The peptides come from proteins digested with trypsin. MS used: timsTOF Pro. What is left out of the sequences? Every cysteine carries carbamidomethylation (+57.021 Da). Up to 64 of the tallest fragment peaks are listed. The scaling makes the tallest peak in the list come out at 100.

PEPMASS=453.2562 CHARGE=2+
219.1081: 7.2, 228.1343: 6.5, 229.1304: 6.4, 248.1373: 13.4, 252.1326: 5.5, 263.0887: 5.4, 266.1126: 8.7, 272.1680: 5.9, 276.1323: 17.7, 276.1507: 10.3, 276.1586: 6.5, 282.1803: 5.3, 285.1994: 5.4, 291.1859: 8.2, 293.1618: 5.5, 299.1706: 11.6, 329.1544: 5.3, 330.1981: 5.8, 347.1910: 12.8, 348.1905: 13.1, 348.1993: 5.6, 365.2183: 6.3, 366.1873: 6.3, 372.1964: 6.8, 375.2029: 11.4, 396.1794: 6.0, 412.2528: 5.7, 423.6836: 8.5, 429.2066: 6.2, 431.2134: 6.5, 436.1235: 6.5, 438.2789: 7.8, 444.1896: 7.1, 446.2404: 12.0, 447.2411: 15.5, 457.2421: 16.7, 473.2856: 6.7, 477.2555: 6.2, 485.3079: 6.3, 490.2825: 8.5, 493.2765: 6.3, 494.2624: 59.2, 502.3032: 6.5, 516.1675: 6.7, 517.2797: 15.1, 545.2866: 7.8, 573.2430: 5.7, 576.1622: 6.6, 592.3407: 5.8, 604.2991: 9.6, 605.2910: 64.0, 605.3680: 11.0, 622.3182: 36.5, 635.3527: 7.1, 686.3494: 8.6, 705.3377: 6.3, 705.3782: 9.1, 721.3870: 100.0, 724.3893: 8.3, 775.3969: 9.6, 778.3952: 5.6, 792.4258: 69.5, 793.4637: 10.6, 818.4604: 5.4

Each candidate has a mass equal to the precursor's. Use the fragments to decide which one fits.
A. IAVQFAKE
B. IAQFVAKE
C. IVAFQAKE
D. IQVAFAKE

Result: A, IAVQFAKE. Matching b and y ions: 7 for A, 4 for B, 4 for C and 5 for D.

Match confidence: confident
Explained peaks: 276.16 = y2; 347.19 = y3; 494.26 = y4; 622.32 = y5; 721.39 = y6; 792.43 = y7; 412.25 = b4; 604.30 = y5-H2O; 605.29 = y5-NH3; 775.40 = y7-NH3; 228.13 = int(VQ); 248.14 = int(QF-CO); 276.13 = int(QF); 299.17 = int(AVQ); 375.20 = int(VQF); 446.24 = int(AVQF)